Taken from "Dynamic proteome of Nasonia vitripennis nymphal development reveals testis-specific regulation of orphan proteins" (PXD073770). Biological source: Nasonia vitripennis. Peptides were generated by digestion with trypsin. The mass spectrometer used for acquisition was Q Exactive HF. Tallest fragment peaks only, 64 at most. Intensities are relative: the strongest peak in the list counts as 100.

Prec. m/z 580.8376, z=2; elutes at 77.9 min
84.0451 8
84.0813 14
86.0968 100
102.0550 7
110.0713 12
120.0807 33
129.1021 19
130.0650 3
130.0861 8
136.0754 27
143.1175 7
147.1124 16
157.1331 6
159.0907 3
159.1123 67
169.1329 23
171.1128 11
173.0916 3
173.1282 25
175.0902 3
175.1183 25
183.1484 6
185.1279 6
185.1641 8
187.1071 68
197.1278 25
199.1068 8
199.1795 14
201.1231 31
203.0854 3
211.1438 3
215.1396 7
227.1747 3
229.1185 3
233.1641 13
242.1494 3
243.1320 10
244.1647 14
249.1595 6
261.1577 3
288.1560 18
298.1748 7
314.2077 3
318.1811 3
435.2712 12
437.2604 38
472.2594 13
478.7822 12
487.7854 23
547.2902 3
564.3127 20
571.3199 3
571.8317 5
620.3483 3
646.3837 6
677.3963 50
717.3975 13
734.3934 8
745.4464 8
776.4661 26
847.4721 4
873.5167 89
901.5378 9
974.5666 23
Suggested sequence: SVTPVIEFLR
Estimated probability: 99%
PTMs: none; Mass error: +0.5 ppm; Backbone bonds with an ion: 7 of 9; Precursor neutral mass: 1159.661 Da
Fragment assignments: 86.0968 imm. L/I | 873.5167 y_7 | 187.1071 b_2 | 159.1123 a_2 | 677.3963 y_5 | 437.2604 y_7 2+ | 120.0807 imm. F | 776.4661 y_6 | 175.1183 y_1 | 197.1278 int PV | 974.5666 y_8 | 487.7854 y_8 2+ | 169.1329 int PV-CO | 564.3127 y_4 | 288.1560 b_3 | 233.1641 int FL-CO | 435.2712 y_3 | 478.7822 y_8-H2O 2+ | 171.1128 int TP-CO | 243.1320 int IE | 84.0451 imm. E-H2O | 199.1068 int TP | 102.0550 imm. E | 298.1748 int VTP | 215.1396 int IE-CO | 571.8317 prec-H2O 2+ | 261.1577 int FL | 547.2902 y_4-NH3
Likely interfering peptide: SIIIYVPMPK, 2+, precursor 580.84. Ions: 147.1124 y_1 | 201.1231 b_2 | 244.1647 y_2 | 314.2077 b_3 | 472.2594 y_4 | 734.3934 y_6 | 847.4721 y_7